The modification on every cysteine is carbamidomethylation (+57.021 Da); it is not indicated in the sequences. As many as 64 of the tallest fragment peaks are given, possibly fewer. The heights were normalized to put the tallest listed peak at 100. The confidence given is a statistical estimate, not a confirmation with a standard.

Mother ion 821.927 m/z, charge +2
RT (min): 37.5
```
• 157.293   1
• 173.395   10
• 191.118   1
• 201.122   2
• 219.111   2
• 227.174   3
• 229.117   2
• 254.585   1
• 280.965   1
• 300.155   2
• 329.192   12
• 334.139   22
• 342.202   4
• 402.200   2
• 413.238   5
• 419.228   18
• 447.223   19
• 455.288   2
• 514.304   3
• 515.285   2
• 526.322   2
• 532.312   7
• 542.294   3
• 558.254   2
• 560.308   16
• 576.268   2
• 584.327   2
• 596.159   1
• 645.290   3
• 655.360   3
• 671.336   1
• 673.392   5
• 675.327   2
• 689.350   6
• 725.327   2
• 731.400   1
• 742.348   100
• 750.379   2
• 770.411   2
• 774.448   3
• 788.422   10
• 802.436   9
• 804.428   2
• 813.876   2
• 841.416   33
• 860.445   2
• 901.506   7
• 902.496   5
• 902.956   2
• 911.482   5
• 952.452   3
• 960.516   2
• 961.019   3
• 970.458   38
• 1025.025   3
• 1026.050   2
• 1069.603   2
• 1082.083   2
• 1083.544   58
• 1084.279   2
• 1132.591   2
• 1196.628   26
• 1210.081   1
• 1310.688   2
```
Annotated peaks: 191.118 [a2+]; 201.122 [int DI-CO]; 219.111 [b2+]; 227.174 [int II]; 229.117 [int DI]; 300.155 [int ADI]; 329.192 [y3+]; 334.139 [b3+]; 342.202 [int DII]; 413.238 [int ADII]; 419.228 [a4+]; 447.223 [b4+]; 455.288 [int DIIL]; 532.312 [a5+]; 542.294 [b5-H2O+]; 560.308 [b5+]; 645.290 [y7+]; 655.360 [y13++]; 673.392 [b6+]; 725.327 [y8-NH3+]; 742.348 [y8+]; 802.436 [b7+]; 841.416 [y9+]; 901.506 [b8+]; 952.452 [y10-H2O+]; 970.458 [y10+]; 1083.544 [y11+]; 1196.628 [y12+]
Proposed sequence: FADIILEVPGSGDGPR (almost certain)
Modified residues: none
Formula: C73H115N19O24
Calculated monoisotopic mass: 1641.8362 Da
Cleavages seen: 9 of 15
Taxon: Ferrimicrobium acidiphilum

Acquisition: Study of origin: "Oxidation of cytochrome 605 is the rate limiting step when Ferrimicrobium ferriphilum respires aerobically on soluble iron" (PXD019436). The analysed material came from Ferrimicrobium acidiphilum DSM 19497. The sample: run type: fraction series; strain: DSM 19497; material: cells; fraction: basic reverse phase fraction 11. Digestion protease: trypsin. Spectra were acquired by HCD fragmentation; the instrument was Orbitrap Fusion.